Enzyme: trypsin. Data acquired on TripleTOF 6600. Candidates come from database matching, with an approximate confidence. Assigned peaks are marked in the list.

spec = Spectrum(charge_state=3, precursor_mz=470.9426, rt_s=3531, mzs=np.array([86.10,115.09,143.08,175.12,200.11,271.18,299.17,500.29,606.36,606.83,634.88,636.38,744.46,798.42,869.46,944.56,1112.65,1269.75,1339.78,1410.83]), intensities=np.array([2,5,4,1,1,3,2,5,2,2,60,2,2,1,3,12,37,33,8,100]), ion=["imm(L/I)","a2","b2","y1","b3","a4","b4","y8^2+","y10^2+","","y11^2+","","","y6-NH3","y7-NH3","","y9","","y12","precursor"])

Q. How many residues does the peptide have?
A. Number of residues: 13.

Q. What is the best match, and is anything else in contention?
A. AAGVLIALNRQER
Chance of being right: 0.99
Alternatives: n/a